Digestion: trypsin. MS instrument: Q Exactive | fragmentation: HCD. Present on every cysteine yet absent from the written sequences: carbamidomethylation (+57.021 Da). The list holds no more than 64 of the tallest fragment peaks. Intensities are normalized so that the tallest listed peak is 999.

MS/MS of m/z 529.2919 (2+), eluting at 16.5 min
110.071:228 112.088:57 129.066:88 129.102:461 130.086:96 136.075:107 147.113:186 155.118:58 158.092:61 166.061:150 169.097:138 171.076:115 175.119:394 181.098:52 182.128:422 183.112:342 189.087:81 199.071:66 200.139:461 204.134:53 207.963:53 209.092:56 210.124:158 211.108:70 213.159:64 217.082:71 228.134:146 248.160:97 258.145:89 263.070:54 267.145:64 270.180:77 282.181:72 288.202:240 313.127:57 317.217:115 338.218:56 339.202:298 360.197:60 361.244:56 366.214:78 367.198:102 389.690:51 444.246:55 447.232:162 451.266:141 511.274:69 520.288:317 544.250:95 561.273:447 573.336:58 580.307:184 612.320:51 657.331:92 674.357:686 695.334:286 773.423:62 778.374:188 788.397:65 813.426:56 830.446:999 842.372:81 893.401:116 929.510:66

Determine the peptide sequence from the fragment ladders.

The precursor's neutral mass is 1056.569 Da, given m/z 529.2919 and charge 2+.

y series read C-terminus first; origin at water plus a proton (19.018):
y1 175.119: +156.101 = R
y3 360.197: +185.078 = perhaps A + N, or G + Q (order unknown)
y4 447.232: +87.035 = S
y5 561.273: +114.041 = N
y6 674.357: +113.084 = L/I
y7 773.423: +99.066 = V
y8 830.446: +57.023 = G
y9 929.510: +99.064 = V
Subtract the last y ion from the whole peptide (MH+): 128.07 = Q

That gives QVGVLNS<gap 185.078>R; these steps do not settle the rest. Read L as L or I.

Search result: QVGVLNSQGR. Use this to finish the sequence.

QG weighs 185.080, for the gap of 185.078.
Total: 1056.568 Da calculated, 1056.569 Da from the precursor.

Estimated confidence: firm
Marked peaks: y1 175.119, y3 360.197, y4 447.232, y5 561.273, y6 674.357, y7 773.423, y8 830.446, y9 929.510, b2 228.134, y1-NH3 158.092, y5-NH3 544.250, y6-NH3 657.331, y8-NH3 813.426, b2-H2O 210.124, b2-NH3 211.108, b3-H2O 267.145, b4-H2O 366.214, b4-NH3 367.198, a2 200.139, precursor-H2O^2 520.288, int VL 213.159, int GVL 270.180, R-NH3 immonium 112.088